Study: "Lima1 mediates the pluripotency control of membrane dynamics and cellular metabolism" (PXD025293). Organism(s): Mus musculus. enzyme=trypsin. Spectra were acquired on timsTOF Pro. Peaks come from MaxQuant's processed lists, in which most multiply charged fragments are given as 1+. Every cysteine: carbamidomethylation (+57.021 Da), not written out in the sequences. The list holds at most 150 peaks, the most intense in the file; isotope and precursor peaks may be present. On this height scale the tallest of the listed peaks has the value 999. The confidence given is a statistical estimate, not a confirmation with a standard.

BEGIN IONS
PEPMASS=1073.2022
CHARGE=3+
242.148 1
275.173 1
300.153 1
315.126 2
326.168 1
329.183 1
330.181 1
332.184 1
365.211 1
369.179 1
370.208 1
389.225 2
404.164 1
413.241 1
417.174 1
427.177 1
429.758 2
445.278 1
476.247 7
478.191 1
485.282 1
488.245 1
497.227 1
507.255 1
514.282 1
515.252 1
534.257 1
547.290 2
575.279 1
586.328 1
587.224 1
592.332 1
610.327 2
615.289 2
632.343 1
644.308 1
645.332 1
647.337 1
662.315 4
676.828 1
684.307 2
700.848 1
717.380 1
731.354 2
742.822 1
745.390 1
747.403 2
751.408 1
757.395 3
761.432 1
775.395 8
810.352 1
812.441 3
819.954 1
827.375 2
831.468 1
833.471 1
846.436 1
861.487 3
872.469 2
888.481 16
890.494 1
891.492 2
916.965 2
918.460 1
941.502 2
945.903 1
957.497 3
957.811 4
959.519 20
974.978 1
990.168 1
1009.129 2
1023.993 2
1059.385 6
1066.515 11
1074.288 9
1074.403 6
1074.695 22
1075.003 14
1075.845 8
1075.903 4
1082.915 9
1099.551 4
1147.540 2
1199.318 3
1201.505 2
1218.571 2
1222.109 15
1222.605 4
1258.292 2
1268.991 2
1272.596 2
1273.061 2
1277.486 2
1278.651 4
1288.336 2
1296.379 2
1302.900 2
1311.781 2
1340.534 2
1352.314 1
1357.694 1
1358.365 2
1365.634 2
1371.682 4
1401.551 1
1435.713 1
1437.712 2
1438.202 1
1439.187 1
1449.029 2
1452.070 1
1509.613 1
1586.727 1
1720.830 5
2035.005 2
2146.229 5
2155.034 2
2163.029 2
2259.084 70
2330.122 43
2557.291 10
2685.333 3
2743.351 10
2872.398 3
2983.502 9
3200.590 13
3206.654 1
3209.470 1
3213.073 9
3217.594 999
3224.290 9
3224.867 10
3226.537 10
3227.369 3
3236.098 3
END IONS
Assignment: FSLQGELLAPDVDLPTHLGLHHHGEEAER (possible)
Precursor neutral mass: 3216.585 Da
Interpreted peaks: b3-H2O 330.18, b4 476.25, b6-H2O 644.31, b6 662.32, a7 747.40, b7 775.40, b8 888.48, y16++ 916.97, b9-H2O 941.50, b9 959.52, y22++ 1222.11, y22++ isotope 1222.61, y23++ 1278.65, b25++ 1357.69, y25++ 1371.68, y26++ 1435.71, y20 2259.08, y21 2330.12, y24 2685.33, y27 2983.50, prec 3217.59